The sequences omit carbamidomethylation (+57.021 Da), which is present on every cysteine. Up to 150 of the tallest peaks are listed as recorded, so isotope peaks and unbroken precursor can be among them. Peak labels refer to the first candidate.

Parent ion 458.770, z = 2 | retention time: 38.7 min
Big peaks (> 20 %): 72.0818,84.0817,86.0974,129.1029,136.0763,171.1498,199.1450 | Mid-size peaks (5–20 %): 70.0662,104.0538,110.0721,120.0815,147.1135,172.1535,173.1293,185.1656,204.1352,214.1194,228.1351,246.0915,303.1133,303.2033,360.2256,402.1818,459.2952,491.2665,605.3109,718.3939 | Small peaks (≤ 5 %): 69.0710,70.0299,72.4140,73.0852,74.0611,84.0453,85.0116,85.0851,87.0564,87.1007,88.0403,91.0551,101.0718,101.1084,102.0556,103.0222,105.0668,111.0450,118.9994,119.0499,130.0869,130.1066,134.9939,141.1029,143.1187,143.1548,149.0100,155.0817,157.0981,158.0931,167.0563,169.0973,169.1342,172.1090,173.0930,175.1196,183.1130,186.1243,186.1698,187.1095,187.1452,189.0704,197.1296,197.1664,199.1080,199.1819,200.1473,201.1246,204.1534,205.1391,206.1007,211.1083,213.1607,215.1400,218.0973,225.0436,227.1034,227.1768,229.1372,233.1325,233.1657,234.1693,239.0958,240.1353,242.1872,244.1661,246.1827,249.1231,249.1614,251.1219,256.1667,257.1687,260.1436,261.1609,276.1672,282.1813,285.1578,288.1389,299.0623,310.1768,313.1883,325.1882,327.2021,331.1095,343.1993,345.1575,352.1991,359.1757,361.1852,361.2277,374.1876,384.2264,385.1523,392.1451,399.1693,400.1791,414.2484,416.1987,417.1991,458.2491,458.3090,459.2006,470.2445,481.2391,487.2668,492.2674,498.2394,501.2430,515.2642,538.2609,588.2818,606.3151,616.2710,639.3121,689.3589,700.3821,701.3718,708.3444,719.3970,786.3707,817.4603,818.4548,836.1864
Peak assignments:
- y1, 147.1135
- y2, 204.1352
- y3, 303.2033
- y4, 360.2256
- y5, 491.2665
- y6, 605.3109
- y7, 718.3939
- y8, 817.4603
- b2, 199.1450
- y1-H2O, 129.1029
- y1-NH3, 130.0869
- y2-H2O, 186.1243
- y2-NH3, 187.1095
- y4-NH3, 343.1993
- y6-NH3, 588.2818
- y7-NH3, 701.3718
- a2, 171.1498
- internal GV, 157.0981
- internal VI-CO, 185.1656
- internal MG, 189.0704
- internal VI, 213.1607
- internal GVG, 214.1194
- internal NM-CO, 218.0973
- internal IN, 228.1351
- internal NM, 246.0915
- internal MGV, 288.1389
- internal NMG, 303.1133
- internal VIN, 327.2021
- internal MGVG, 345.1575
- internal INM, 359.1757
- internal NMGV, 402.1818
- internal INMG, 416.1987
- Imm-V, 72.0818
- Imm-K-NH3, 84.0817
- Imm-L/I, 86.0974
- Imm-N, 87.0564
- Imm-K, 101.1084
- Imm-M, 104.0538
- Imm-V+i, 73.0852
- Imm-K-NH3+i, 85.0851
- Imm-L/I+i, 87.1007
- y1-H2O+i, 130.1066
- a2+i, 172.1535
- internal VI-CO+i, 186.1698
- b2+i, 200.1473
- y2+i, 205.1391
- internal IN+i, 229.1372
- y4+i, 361.2277
- internal INMG+i, 417.1991
- y5+i, 492.2674
- y6+i, 606.3151
- y7+i, 719.3970
Best match: VVINMGVGK [very high, 99%]
Mods: none; Calculated monoisotopic mass: 915.5212 Da; Matched intensity: 71%; Bonds covered: 8 of 8; Source protein: Large ribosomal subunit protein uL5 (rplE, Q1Q145); Protein's organism: Kuenenia stuttgartiensis; Residues the ladder does not order: none

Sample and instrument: Species listed for the study: Candidatus Kuenenia stuttgartensis and Candidatus Brocadia sapporoensis. Conditions of this sample: material: enrichment culture biomass. Digestion enzyme: trypsin. MS2 spectra: HCD, acquired on Q Exactive.